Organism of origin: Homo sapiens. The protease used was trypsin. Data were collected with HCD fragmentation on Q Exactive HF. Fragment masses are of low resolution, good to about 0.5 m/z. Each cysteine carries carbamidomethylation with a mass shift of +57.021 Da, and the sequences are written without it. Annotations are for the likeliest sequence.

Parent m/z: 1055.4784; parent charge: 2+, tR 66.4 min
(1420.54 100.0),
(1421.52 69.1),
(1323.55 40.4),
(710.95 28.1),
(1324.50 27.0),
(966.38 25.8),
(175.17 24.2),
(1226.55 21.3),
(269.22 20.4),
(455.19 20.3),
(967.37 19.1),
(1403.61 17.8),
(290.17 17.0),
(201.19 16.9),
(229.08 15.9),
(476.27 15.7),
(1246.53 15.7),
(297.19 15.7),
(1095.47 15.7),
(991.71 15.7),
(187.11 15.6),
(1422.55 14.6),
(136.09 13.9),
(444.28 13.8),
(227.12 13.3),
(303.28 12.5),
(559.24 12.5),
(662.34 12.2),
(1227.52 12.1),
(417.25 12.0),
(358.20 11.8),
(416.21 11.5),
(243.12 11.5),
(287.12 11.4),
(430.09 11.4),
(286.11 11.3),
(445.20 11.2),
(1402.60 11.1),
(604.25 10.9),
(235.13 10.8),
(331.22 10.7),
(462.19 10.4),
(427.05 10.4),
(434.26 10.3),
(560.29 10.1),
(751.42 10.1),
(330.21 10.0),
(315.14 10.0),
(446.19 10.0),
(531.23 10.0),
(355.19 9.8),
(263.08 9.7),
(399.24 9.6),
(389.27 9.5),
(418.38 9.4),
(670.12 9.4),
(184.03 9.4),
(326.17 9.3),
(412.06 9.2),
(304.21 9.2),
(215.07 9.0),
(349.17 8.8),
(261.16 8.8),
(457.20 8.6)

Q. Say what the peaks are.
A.
175.17: y1
290.17: y2
476.27: y4
604.25: y5
751.42: y6
966.38: y8
1095.47: y9
1226.55: y10
1323.55: y11
1420.54: y12
710.95: y12++
229.08: b2
1402.60: y12-H2O
1403.61: y12-NH3
358.20: b3-H2O
559.24: b6-H2O
201.19: a2
662.34: a7 or y11++
967.37: y8 iso1
1227.52: y10 iso1
1324.50: y11 iso1
1421.52: y12 iso1

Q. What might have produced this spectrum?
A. LDFGSGLPPMESQFQGEDR - 99%